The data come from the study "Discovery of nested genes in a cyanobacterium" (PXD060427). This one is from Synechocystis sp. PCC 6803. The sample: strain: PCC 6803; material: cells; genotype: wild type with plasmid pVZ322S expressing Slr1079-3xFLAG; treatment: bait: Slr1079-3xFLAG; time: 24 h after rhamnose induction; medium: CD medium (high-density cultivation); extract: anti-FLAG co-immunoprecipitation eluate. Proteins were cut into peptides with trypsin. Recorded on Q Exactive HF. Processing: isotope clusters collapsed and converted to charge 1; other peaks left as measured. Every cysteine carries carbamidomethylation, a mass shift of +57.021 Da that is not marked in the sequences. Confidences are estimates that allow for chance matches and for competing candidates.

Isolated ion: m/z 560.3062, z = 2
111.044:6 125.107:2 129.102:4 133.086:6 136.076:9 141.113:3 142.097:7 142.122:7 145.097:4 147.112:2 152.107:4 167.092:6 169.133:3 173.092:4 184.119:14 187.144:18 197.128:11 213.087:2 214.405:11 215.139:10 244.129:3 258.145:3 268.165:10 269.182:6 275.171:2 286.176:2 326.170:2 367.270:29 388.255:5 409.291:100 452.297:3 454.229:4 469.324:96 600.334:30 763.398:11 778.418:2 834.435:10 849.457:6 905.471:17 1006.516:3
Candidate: LTAAYPDLQK
Confidence: 99%
Monoisotopic mass: 1118.5972 Da
Error: +0.6 ppm
Backbone bonds with an ion: 8 of 9
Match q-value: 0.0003
Organism: Synechocystis sp.
Precursor neutral mass: 1118.598 Da
Order not fixed by the main ion series: P6-D7
Matched peaks: 129.10: y1-H2O, 136.08: imm. Y, 147.11: y1, 187.14: a2, 197.13: b2-H2O, 215.14: b2, 244.13: int. TAA, 258.15: y2-NH3, 268.17: b3-H2O, 275.17: y2, 286.18: b3, 326.17: int. PDL, 388.26: y3, 454.23: int. PDLQ, 600.33: y5, 763.40: y6, 834.44: y7, 905.47: y8, 1006.52: y9